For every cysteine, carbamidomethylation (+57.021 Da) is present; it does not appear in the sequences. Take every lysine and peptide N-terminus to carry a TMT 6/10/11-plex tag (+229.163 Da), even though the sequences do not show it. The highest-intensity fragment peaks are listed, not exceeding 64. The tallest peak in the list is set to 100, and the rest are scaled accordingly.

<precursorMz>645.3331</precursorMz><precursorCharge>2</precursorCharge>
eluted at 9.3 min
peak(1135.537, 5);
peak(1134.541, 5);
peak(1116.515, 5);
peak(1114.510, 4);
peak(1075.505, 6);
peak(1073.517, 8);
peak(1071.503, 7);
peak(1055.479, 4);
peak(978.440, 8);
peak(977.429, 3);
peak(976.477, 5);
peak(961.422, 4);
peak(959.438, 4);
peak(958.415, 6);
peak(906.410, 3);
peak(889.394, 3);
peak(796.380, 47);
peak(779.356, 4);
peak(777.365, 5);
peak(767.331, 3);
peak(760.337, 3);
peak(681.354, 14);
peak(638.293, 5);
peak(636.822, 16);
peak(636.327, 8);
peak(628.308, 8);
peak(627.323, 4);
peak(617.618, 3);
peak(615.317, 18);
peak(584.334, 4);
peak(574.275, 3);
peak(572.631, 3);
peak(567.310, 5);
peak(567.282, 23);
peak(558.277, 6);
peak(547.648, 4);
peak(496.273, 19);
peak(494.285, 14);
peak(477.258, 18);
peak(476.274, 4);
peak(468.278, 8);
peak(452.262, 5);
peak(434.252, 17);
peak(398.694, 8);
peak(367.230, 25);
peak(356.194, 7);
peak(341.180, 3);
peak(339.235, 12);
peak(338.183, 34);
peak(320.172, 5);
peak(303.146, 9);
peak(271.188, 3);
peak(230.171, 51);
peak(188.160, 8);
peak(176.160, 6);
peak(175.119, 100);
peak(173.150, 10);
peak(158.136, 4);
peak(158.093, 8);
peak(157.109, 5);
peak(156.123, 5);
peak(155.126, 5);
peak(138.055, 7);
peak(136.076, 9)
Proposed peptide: HEANDYRR, 99%
Chemical formula: C51[13C]4H85N18[15N]O17
Theoretical neutral mass: 1288.6475 Da
Mass error: +3.2 ppm
Source protein: Glial fibrillary acidic protein (Gfap, P03995)
Protein positions: 277-284
Measured neutral mass: 1288.652 Da
What each peak is: 136.076 = imm(Y), 157.109 = y1-H2O, 158.093 = y1-NH3, 175.119 = y1, 230.171 = whole tag, 320.172 = internal YR, 339.235 = a1, 341.180 = b4^2+, 367.230 = b1, 398.694 = b5^2+, 468.278 = a2, 476.274 = y3-H2O, 477.258 = y3-NH3, 494.285 = y3, 496.273 = b2, 558.277 = b7^2+, 567.310 = b3, 636.327 = precursor-H2O^2+, 636.822 = precursor-NH3^2+, 681.354 = b4, 777.365 = y6-NH3, 779.356 = b5-NH3, 796.380 = b5, 906.410 = y7-NH3, 959.438 = b6

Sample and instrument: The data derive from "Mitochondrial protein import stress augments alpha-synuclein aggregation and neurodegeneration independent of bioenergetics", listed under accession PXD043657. The sample is from Mus musculus. Experimental condition: material: spinal cord, Triton X-100 insoluble fraction; extract: 0.5% Triton X-100 insoluble fraction. enzyme=trypsin. Analysis was carried out on Orbitrap Fusion Lumos.